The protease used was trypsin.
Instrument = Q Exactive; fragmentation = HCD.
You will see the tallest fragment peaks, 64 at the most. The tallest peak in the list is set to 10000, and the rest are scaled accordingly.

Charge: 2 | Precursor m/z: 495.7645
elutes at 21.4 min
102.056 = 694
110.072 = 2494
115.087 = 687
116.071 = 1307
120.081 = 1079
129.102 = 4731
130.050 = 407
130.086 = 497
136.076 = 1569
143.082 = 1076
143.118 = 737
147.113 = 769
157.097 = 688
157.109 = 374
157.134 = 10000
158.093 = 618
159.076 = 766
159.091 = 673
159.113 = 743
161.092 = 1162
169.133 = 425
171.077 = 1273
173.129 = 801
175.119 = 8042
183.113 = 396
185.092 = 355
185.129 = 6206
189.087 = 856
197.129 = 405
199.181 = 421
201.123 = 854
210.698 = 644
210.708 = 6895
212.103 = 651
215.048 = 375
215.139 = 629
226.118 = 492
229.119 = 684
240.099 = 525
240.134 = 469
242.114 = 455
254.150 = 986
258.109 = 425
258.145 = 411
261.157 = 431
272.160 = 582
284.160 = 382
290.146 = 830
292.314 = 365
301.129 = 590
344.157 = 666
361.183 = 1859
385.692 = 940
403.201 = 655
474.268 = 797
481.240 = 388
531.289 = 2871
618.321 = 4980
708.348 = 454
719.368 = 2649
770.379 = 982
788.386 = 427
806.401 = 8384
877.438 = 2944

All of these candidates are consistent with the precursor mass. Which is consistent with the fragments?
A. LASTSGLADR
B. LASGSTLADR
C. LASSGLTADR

A, peptide LASTSGLADR. Compare the matched b and y ions: 11 for A, 9 for B and 8 for C.

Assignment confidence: 99%
Peaks accounted for: {"y(1) +R": 175.12, "y(2) +D": 290.15, "y(3) +A": 361.18, "y(4) +L": 474.27, "y(5) +G": 531.29, "y(6) +S": 618.32, "y(7) +T": 719.37, "y(8) +S": 806.40, "y(9) +A": 877.44, "b(2) +LA": 185.13, "b(3) +S": 272.16, "y(1)-18": 157.11, "y(1)-17": 158.09, "y(3)-17": 344.16, "y(8)-18": 788.39, "b(3)-18": 254.15, "a(2)": 157.13, "internal AS": 159.08, "internal ST-28": 161.09, "internal ST-18": 171.08, "internal ST": 189.09, "internal SGL-18": 240.13, "internal SGL": 258.15}